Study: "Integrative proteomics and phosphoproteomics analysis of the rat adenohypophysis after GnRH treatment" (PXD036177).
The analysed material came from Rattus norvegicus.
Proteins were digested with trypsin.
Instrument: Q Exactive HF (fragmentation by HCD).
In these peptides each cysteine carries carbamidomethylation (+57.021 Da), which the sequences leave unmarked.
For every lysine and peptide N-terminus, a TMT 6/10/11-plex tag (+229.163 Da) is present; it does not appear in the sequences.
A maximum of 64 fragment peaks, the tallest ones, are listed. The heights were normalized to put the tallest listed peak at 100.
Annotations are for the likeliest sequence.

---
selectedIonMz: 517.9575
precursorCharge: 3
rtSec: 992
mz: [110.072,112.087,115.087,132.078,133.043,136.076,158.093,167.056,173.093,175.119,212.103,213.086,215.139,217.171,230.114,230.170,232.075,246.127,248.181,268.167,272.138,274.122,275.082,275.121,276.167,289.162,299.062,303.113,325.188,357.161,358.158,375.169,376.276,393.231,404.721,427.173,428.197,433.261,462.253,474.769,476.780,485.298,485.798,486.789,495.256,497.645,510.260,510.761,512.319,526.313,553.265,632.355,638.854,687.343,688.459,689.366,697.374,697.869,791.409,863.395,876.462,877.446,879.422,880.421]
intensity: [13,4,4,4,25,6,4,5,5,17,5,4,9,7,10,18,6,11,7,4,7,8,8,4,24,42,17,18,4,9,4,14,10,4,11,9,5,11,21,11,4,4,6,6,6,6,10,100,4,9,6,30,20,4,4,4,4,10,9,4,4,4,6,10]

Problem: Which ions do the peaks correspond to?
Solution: y2 = 289.162, b7++ = 632.355, cleaved tag = 230.170, y1 = 175.119, b3++ = 433.261, b5++ = 526.313, y2-NH3 = 272.138, imm(Y) = 136.076, y1-NH3 = 158.093, b8++ = 689.366, imm(R-NH3) = 112.087, y6 = 687.343, b4++ = 476.780, b1 = 393.231

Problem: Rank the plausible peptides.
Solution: YKDSVPDNR
Posterior probability: 0.99
Alternatives: nothing close

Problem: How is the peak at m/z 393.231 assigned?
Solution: m/z 393.231 represents b1, namely the first residue (Y), charge 1+.

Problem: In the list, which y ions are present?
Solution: y1, y2 and y6.

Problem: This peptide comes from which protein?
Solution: RNA transcription, translation and transport factor protein (Rtraf, Q6QI16), residues 151 to 159; number of other genes with the same peptide: 1.